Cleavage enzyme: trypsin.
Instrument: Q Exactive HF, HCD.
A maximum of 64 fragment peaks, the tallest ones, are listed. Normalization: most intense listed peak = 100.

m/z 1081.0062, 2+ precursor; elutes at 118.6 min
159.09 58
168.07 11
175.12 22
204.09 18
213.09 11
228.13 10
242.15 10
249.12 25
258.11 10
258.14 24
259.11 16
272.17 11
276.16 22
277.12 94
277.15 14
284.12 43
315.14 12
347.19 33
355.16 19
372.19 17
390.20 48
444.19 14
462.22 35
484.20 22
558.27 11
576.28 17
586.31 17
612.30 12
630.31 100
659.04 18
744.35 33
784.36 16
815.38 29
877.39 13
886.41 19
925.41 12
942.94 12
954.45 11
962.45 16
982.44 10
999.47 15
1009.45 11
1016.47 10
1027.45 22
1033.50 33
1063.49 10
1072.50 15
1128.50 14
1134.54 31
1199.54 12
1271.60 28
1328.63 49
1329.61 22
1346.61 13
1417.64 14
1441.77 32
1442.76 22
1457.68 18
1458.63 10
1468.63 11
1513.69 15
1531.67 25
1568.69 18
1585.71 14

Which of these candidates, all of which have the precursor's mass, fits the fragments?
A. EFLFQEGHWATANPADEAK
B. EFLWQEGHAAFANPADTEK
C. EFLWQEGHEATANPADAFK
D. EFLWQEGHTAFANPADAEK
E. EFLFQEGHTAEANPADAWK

The answer is D.

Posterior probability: 99%
Peaks accounted for:
y2: 276.16
y3: 347.19
y4: 462.22
y6: 630.31
y7: 744.35
y8: 815.38
y9: 962.45
y10: 1033.50
y11: 1134.54
y12: 1271.60
y13: 1328.63
y14: 1457.68
y15: 1585.71
y16++: 886.41
y17++: 942.94
y18++: 1016.47
b2: 277.12
b3: 390.20
b4: 576.28
b8: 1027.45
b9: 1128.50
b10: 1199.54
b11: 1346.61
b12: 1417.64
b13: 1531.67
y2-H2O: 258.14
y6-H2O: 612.30
y15-NH3: 1568.69
y15-H2O++: 784.36
y16-H2O++: 877.39
b2-H2O: 259.11
b3-H2O: 372.19
b4-H2O: 558.27
b8-H2O: 1009.45
b11-NH3: 1329.61
b13-H2O: 1513.69
a2: 249.12
a8: 999.47
p-NH3++: 1072.50
int(PAD): 284.12
int(PADA): 355.16
int(WQE): 444.19
int(PADAE): 484.20
imm W: 159.09